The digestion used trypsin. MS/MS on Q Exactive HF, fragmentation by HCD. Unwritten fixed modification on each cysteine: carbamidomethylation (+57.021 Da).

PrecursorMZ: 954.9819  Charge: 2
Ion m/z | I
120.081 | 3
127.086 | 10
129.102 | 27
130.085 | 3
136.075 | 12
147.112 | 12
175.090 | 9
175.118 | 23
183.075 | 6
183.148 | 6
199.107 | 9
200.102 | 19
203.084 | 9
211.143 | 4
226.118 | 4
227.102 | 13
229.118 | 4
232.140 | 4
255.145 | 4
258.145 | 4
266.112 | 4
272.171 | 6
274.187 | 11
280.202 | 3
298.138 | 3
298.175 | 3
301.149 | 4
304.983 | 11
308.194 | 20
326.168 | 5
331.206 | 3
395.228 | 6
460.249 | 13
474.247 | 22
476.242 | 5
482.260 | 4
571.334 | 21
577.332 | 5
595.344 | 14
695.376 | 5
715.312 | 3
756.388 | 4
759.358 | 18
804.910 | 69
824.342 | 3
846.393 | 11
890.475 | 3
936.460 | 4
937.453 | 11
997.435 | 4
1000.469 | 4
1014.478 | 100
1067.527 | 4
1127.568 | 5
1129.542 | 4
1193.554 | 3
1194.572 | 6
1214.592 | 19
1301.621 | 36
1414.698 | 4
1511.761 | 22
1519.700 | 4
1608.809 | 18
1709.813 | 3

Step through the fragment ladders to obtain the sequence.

Precursor: m/z 954.9819; charge: 2+; neutral mass: 1907.949 Da.

y series, C-terminal residue first, counted from water plus a proton (19.018):
y1 175.118: +156.100 = R
y2 232.140: +57.022 = G
y3 331.206: +99.066 = V
y4 460.249: +129.043 = E
y 759.358: +299.109 = unidentified residues
y 846.393: +87.035 = S
y 1014.478: +168.085 = a gap (could be A + P, in either order)
y 1127.568: +113.090 = L/I
y 1214.592: +87.024 = S
y 1301.621: +87.029 = S
y 1414.698: +113.077 = L/I
y 1511.761: +97.063 = P
y 1608.809: +97.048 = P
Taking the last y ion from MH+ leaves 300.15 = unidentified residues

b-ion ladder, read starting at the N-terminus, from a single proton (1.007):
b2 200.102: +199.095 = a gap (could be A + Q, in either order)
b3 301.149: +101.047 = T
b 695.376: +394.227 = unidentified residues

The steps fix [199.095 Da]TPPLSSL[168.085 Da]S[299.109 Da]EVGR, where a mass stands for residues that they leave open. Mass does not tell L from I, so L stands for either.

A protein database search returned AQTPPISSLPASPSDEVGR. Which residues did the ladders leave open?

Gap 199.095 -> AQ (199.096)
Gap 168.085 -> PA (168.090)
Gap 299.109 -> PSD (299.112)
The peptide's calculated mass is 1907.959 Da.

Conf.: high, 99%
Matched peaks:
y1+ 175.118
b2-NH3+ 183.075
int. PI-CO 183.148
int. TP 199.107
b2+ 200.102
int. PI 211.143
int. EV 229.118
y2+ 232.140
int. PIS 298.175
b3+ 301.149
int. PPI 308.194
y3+ 331.206
int. PPIS 395.228
y4+ 460.249
int. PPISS 482.260
int. PPISSL 595.344
b7+ 695.376
y15++ 756.388
y7+ 759.358
y16++ 804.910
y8+ 846.393
y10+ 1014.478
y11+ 1127.568
y12+ 1214.592
y13+ 1301.621
y14+ 1414.698
y15+ 1511.761
y16+ 1608.809